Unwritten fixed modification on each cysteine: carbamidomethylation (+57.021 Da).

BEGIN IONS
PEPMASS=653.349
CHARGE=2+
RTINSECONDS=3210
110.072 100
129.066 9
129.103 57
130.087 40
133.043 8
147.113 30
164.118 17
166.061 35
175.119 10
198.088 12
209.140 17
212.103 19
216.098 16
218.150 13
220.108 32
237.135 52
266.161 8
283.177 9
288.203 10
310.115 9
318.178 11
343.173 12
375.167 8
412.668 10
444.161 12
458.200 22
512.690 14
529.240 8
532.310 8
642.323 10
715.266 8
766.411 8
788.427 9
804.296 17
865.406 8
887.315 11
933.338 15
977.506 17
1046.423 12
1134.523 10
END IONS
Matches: {"AGSLPNYATINGK": 0.99}
Elemental formula: C57H92N16O19 | Monoisotopic mass: 1304.6725 Da | Matched intensity: 30% | Protein: Tensin-1 (Tns1, E9Q0S6) | Position in protein: 1552-1564 | Measured neutral mass: 1304.683 Da
Interpreted peaks:
* 129.066 = b2
* 129.103 = y1-H2O
* 130.087 = y1-NH3
* 147.113 = y1
* 198.088 = b3-H2O
* 216.098 = b3
* 318.178 = y3
* 375.167 = int PNY
* 532.310 = y5
* 766.411 = y7
* 977.506 = y9

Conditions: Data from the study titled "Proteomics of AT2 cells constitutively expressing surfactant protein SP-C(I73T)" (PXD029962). The sample material stems from Mus musculus. Sample conditions: strain: C57BL/6J; material: isolated lung alveolar type 2 cells; genotype: Sftpc I73T knock-in (I73T/CreERT). Proteolytic enzyme: trypsin. Mass spectrometer Q Exactive HF, fragmentation HCD.